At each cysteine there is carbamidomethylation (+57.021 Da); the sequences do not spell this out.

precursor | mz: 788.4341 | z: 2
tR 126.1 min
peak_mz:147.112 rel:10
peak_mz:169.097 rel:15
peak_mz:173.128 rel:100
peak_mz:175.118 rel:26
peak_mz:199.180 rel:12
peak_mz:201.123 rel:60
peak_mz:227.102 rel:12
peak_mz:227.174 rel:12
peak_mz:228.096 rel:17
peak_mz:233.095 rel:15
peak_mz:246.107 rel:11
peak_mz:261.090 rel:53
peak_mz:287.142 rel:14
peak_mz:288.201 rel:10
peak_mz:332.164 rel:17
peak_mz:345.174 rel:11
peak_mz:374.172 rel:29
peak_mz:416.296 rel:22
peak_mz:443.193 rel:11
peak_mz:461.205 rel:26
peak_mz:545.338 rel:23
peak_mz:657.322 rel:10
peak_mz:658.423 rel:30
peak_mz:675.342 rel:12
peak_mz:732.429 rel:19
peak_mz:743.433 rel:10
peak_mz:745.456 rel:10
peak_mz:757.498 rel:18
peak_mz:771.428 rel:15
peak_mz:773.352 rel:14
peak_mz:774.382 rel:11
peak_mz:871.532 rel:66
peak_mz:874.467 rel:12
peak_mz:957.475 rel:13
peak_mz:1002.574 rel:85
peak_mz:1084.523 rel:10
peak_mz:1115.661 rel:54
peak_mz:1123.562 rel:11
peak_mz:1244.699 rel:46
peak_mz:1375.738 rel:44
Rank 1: SIMELMNVLELRK
Conf.: 99%
Modified residues: none | Chemical formula: C68H122N18O20S2 | Error: +0.8 ppm | Bonds covered: 9 of 12 | Organism: Homo sapiens
Fragment ions:
173.13	a2
1002.57	y8
871.53	y7
201.12	b2
1115.66	y9
261.09	internal ME
1244.70	y10
1375.74	y11
658.42	y5
374.17	internal IME
461.21	b4
545.34	y4
416.30	y3
332.16	b3
233.10	internal ME-CO
443.19	b4-H2O
147.11	y1

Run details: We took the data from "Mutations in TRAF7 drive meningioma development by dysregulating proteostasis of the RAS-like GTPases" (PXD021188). The sample analysed here came from Homo sapiens. Sample details: material: primary meningeal cells; extract: tryptic digest, total proteome. Digestion protease: trypsin. Mass spectrometer used: Q Exactive HF.